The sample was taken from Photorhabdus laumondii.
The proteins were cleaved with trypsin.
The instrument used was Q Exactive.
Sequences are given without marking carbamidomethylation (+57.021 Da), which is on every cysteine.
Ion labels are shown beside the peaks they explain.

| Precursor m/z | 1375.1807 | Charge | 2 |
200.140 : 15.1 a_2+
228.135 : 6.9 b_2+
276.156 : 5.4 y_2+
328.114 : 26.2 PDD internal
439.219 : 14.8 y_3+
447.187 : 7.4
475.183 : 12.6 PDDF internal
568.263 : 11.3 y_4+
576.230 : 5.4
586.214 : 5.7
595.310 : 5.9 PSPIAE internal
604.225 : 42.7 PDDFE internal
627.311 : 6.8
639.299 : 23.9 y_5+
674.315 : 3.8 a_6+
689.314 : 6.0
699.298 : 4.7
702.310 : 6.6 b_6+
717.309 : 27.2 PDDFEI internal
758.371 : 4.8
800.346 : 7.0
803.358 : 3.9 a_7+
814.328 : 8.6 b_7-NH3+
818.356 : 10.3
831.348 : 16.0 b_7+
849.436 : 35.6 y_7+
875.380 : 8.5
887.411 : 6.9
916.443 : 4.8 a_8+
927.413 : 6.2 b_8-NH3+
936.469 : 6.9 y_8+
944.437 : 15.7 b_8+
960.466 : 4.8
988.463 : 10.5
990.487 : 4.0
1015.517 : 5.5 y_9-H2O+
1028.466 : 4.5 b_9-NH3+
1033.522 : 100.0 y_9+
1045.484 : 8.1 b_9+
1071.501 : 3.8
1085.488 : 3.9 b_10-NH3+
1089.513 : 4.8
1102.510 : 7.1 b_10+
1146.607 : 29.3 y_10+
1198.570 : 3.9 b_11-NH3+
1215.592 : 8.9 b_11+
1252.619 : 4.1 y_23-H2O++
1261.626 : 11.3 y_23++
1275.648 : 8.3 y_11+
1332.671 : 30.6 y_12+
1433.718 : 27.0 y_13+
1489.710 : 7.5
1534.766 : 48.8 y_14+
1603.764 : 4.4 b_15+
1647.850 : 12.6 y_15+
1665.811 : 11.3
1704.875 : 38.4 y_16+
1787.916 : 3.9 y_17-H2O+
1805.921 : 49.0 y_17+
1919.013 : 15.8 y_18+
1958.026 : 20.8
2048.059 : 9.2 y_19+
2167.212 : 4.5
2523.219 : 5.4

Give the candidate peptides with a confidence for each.
NLPDDFEITGLTTGELPSPIAEYEK - 0.99

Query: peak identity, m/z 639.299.
The identity of the m/z 639.299 peak is y_5+: the last 5 residues (AEYEK), charge 1+.